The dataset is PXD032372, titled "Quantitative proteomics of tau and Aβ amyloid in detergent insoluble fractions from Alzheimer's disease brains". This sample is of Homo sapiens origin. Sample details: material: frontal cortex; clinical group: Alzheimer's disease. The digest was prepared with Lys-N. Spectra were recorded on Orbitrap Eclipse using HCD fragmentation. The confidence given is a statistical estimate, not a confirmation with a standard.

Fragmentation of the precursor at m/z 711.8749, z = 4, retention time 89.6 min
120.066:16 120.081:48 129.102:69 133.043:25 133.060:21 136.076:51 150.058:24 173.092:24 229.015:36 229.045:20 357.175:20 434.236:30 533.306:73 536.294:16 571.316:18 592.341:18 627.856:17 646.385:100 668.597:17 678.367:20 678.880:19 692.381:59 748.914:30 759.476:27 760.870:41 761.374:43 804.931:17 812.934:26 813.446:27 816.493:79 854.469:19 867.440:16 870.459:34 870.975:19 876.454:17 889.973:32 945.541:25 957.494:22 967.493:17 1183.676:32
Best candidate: KQNLSKEELIAELQDC[+57.0215]EGLIVRSAT
Estimated confidence: 0.99
Mass error: +0.2 ppm; Bond coverage: 15 of 24; Protein match: D-3-phosphoglycerate dehydrogenase (PHGDH, O43175); Location: 33-57; Protein's organism: Homo sapiens
Peak assignments: 120.066 y1, 434.236 y4, 533.306 y5, 646.385 y6, 759.476 y7, 816.493 y8, 945.541 y9, 571.316 b5, 957.494 b8, 1183.676 b10, 592.341 b10^2, 627.856 b11^2, 692.381 b12^2, 748.914 b13^2, 812.934 b14^2, 870.459 b15^2, 173.092 y2-H2O, 120.081 b2-H2O^2, 357.175 internal-LQD, 133.043 imm C(cam)